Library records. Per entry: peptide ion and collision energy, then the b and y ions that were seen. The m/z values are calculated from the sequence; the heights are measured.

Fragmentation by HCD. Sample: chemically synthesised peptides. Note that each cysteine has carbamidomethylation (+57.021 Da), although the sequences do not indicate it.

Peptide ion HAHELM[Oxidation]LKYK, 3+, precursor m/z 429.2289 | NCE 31
147.113 62 y1
173.585 24 b3^2
209.103 98 b2
238.106 76 b4^2
276.181 3 y4^2
294.648 54 b5^2
310.176 67 y2
346.162 49 b3
349.699 13 y5^2
368.166 57 b6^2
406.241 5 y6^2
424.708 5 b7^2
438.271 31 y3
475.205 100 b4
539.292 22 y8^2
551.355 43 y4
570.287 12 b9^2
574.810 13 y9^2
588.289 32 b5
698.391 36 y5
735.324 19 b6
811.475 11 y6
848.408 15 b7
940.517 13 y7

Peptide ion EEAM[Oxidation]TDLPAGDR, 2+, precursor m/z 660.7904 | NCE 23
175.119 3 y1
259.092 8 b2
290.146 1 y2
330.130 5 b3
347.167 9 y3
418.204 4 y4
477.165 6 b4
496.229 9 y9^2
515.257 100 y5
531.748 26 y10^2
578.213 3 b5
596.269 2 y11^2
628.341 21 y6
693.240 5 b6
743.368 22 y7
806.324 10 b7
844.416 36 y8
974.414 1 b9
991.451 8 y9
1062.488 8 y10

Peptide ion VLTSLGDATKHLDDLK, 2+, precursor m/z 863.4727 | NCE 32
147.113 36 y1
213.160 95 b2
260.197 87 y2
314.207 30 b3
375.224 27 y3
401.239 23 b4
490.251 28 y4
514.324 7 b5
520.790 4 y9^2
603.335 26 y5
606.815 12 y11^2
663.357 18 y12^2
686.372 5 b7
706.873 32 y13^2
733.878 28 b14^2
740.394 70 y6
757.409 87 b8
790.420 8 b15^2
813.938 20 y15^2
868.489 21 y7
969.536 22 y8
986.552 3 b10
1040.573 32 y9
1155.600 19 y10
1212.622 100 y11
1325.706 25 y12
1351.722 10 b13
1412.738 24 y13
1466.749 18 b14
1513.786 29 y14

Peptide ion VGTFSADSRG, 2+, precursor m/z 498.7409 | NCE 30
157.097 14 b2
258.145 20 b3
319.172 41 y3
370.172 7 y7^2
420.696 2 y8^2
434.199 16 y4
505.237 28 y5
592.269 100 y6
739.337 46 y7
840.385 15 y8
897.406 40 y9

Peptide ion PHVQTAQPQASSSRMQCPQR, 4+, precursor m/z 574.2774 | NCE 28
175.119 4 y1
235.119 5 b2
282.150 4 b5^2
317.669 5 b6^2
334.187 4 b3
381.698 4 b7^2
462.246 9 b4
511.573 64 y13^3
531.750 4 y8^2
563.294 11 b5
618.782 29 y10^2
634.331 20 b6
654.301 57 y11^2
718.330 18 y12^2
762.389 32 b7
766.856 100 y13^2
830.886 4 y14^2

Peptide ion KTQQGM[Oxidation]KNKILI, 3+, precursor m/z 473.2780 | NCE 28
132.102 62 y1
230.150 5 b2
245.186 65 y2
272.148 3 b5^2
358.208 5 b3
466.735 8 b8^2
486.267 3 b4
486.365 5 y4
530.782 43 b9^2
543.289 8 b5
587.324 100 b10^2
594.842 11 y10^2
600.408 8 y5
643.866 76 b11^2
645.366 54 y11^2
690.324 5 b6
728.503 8 y6
818.419 5 b7
932.462 5 b8

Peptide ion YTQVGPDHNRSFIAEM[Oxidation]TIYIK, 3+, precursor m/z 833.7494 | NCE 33
147.113 61 y1
260.197 48 y2
265.118 27 b2
393.177 43 b3
423.260 64 y3
492.245 16 b4
536.344 16 y4
637.392 7 y5
701.829 7 b12^2
758.371 18 b13^2
793.889 18 b14^2
858.410 16 b15^2
869.951 30 y14^2
898.405 9 b8
931.928 25 b16^2
975.991 25 y16^2
982.452 20 b17^2
1004.501 100 y17^2
1038.994 9 b18^2
1054.036 39 y18^2
1097.591 7 y9
1118.065 7 y19^2

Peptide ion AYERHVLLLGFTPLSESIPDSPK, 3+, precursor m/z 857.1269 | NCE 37
147.113 10 y1
244.166 32 y2
329.159 8 b5^2
331.198 19 y3
364.150 8 b3
378.693 35 b6^2
435.235 72 b7^2
446.225 6 y4
491.777 34 b8^2
520.251 9 b4
543.277 100 y5
548.319 13 b9^2
576.830 24 b10^2
585.306 8 y11^2
656.361 8 y6
657.310 34 b5
743.393 14 y7
756.379 31 b6
794.417 4 y15^2
869.463 33 b7
872.436 8 y8
959.468 27 y9
982.547 26 b8
1072.552 6 y10
1095.631 13 b9
1152.652 18 b10
1169.605 30 y11
1270.652 4 y12
1299.721 9 b11
1400.769 6 b12
1474.742 4 y14

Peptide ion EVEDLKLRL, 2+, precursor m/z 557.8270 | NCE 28
132.102 2 y1
229.118 27 b2
265.195 1 y4^2
288.203 14 y2
321.737 16 y5^2
358.161 6 b3
379.250 11 y6^2
401.287 31 y3
443.771 46 y7^2
473.188 11 b4
492.280 49 b8^2
493.306 30 y8^2
529.382 46 y4
586.272 3 b5
642.466 38 y5
757.493 47 y6
827.451 2 b7
886.536 100 y7
985.604 3 y8

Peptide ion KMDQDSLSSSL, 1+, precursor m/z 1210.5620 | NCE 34
219.134 7 y2
260.143 6 b2
375.170 36 b3
503.228 26 b4
618.255 100 b5
705.287 43 b6
818.371 72 b7
905.403 39 b8
992.435 20 b9
1079.467 14 b10

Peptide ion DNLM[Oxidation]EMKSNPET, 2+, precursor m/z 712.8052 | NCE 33
120.066 9 y1
230.077 100 b2
249.108 3 y2
343.161 38 b3
346.161 63 y3
460.204 4 y4
468.211 3 y8^2
490.197 13 b4
540.228 3 b9^2
588.755 1 b10^2
598.270 2 y10^2
619.239 12 b5
675.331 16 y6
750.280 6 b6
806.371 13 y7
878.375 2 b7
935.414 20 y8
965.407 7 b8
1079.450 24 b9
1082.449 13 y9
1195.533 1 y10